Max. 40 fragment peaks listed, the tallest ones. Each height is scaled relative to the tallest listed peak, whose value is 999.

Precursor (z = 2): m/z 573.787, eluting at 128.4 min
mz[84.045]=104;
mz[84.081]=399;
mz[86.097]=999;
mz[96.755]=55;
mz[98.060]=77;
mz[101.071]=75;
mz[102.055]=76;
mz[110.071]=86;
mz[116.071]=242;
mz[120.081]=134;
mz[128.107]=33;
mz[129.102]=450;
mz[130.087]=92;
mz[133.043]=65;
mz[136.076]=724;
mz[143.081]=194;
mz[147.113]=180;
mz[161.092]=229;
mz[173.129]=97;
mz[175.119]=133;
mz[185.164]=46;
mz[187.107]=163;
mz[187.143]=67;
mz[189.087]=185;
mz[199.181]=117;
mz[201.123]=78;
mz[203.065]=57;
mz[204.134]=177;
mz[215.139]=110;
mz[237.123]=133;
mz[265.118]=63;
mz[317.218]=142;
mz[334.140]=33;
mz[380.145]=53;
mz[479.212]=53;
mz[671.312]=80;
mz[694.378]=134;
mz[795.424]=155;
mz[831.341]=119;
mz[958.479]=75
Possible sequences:
* STYTYDVIGK, 0.99
Modifications: none
Chemical formula: C52H79N11O18
Monoisotopic mass: 1145.5605 Da
Matched intensity: 68%
Cleavages seen: 6 of 9
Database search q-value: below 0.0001
Precursor neutral mass: 1145.559 Da
Peak assignments:
84.081 immonium K-NH3
86.097 immonium L/I
129.102 y(1)-H2O
130.087 y(1)-NH3
136.076 immonium Y
147.113 y(1)
161.092 a(2)
187.107 y(2)-NH3
189.087 b(2)
204.134 y(2)
237.123 int. TY-CO
265.118 int. TY
317.218 y(3)
334.140 b(3)-H2O
380.145 int. TYD
479.212 int. TYDV
694.378 y(6)
795.424 y(7)
958.479 y(8)

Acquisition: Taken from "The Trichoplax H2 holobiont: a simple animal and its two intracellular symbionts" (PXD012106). The sample is from Trichoplax sp. H2. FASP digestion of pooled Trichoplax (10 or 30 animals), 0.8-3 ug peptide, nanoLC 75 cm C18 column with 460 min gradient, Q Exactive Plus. Conditions of this sample: material: whole animals. The protein sample was treated with trypsin for digestion. MS/MS fragmentation: HCD.